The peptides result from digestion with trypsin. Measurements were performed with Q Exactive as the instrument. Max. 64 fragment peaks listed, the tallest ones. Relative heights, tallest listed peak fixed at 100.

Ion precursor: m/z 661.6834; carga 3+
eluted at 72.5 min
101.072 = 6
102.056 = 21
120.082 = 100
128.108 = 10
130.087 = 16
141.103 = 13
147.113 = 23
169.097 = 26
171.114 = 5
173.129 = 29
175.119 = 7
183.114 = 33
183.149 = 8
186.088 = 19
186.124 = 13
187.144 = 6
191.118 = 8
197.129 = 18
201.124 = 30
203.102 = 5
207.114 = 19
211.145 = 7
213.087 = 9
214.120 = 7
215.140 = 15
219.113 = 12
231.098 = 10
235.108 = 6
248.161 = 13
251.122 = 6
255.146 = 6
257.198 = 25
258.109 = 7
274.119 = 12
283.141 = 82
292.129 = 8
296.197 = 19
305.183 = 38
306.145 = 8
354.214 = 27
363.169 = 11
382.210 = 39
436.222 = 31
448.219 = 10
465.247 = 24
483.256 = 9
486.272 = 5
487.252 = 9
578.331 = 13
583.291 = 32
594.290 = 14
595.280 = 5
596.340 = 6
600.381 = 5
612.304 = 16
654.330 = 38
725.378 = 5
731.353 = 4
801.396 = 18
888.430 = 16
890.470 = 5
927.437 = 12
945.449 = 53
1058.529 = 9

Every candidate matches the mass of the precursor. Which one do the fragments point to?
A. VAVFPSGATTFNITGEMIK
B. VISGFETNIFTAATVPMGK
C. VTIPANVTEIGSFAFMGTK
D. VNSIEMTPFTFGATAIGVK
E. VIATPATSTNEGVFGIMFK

C = VTIPANVTEIGSFAFMGTK. For the b and y ions, the match counts are 2 for A, 1 for B, 13 for C, 2 for D and 1 for E.

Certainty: near certain, 99%
Ion assignments: 147.11 is y1, 248.16 is y2, 305.18 is y3, 436.22 is y4, 583.29 is y5, 654.33 is y6, 801.40 is y7, 888.43 is y8, 945.45 is y9, 1058.53 is y10, 594.29 is y11^2, 201.12 is b2, 596.34 is b6, 130.09 is y1-NH3, 283.14 is y5-H2O^2, 927.44 is y9-H2O, 183.11 is b2-H2O, 296.20 is b3-H2O, 578.33 is b6-H2O, 173.13 is a2, 141.10 is int. PA-CO, 169.10 is int. PA, 171.11 is int. IG, 183.15 is int. IP-CO, 186.09 is int. AN, 186.12 is int. NV-CO, 187.14 is int. TI-CO, 191.12 is int. FA-CO, 197.13 is int. TI-H2O, 203.10 is int. TE-CO, 207.11 is int. SF-CO, 211.15 is int. IP, 213.09 is int. TE-H2O, 214.12 is int. NV, 215.14 is int. TI, 219.11 is int. FA, 231.10 is int. TE, 235.11 is int. SF, 274.12 is int. GSF-H2O, 292.13 is int. GSF, 306.15 is int. SFA, 363.17 is int. GSFA, 382.21 is int. PANV, 483.26 is int. PANVT, 102.06 is immonium E, 120.08 is immonium F